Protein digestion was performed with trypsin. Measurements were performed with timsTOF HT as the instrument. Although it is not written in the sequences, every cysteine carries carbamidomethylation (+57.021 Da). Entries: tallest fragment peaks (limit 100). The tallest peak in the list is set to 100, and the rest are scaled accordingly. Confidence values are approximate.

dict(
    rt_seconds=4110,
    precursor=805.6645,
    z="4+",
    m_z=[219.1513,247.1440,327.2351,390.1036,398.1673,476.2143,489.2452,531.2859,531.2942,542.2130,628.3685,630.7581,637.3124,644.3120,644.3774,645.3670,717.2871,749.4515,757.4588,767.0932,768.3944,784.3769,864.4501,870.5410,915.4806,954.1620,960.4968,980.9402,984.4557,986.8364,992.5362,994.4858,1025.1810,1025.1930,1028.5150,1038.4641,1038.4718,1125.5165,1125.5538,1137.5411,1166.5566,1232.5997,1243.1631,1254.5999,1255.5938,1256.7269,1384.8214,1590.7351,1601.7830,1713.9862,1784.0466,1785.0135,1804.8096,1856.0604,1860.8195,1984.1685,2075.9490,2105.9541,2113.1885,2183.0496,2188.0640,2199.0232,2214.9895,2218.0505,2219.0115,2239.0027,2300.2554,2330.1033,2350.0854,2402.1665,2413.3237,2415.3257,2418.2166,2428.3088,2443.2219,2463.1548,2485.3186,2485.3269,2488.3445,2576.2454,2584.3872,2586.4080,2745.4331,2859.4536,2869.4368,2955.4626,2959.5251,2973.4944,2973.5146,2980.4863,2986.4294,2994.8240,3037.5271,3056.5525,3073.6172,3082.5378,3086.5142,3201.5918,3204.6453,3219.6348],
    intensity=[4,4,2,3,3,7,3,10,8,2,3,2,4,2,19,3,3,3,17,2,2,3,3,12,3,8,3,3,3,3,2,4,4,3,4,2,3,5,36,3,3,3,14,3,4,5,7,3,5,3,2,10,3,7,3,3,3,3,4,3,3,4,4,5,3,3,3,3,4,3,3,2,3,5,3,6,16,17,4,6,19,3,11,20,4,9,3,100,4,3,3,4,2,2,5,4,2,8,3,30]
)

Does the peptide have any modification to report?
None to report.

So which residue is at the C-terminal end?
R (arginine).

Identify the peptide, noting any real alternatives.
FVNDCVGEDAEKAASELKSGEILLLENLR (confident)

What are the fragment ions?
{"a2": 219.15, "b2": 247.14, "b4": 476.21, "y4": 531.29, "y5": 644.38, "y13^2": 749.45, "y6": 757.46, "y21^3": 767.09, "y7": 870.54, "y25^3": 915.48, "b22-H2O^2": 1166.56, "y23^2": 1243.16, "y11": 1256.73, "y12": 1384.82, "y15": 1713.99, "y16": 1785.01, "y17": 1856.06, "y18": 1984.17, "y19": 2113.19, "b21-H2O": 2219.01, "b22": 2350.09, "y22": 2428.31, "b23": 2463.15, "y23": 2485.32, "b24": 2576.25, "y24": 2584.39, "y26": 2859.45, "y27-H2O": 2955.46, "y27": 2973.49, "precursor": 3219.63}
Probable second peptide in the scan: ALGIEPPFFWERF [z=2] - y4 637.31, y5 784.38, y8 1125.55, y9 1254.60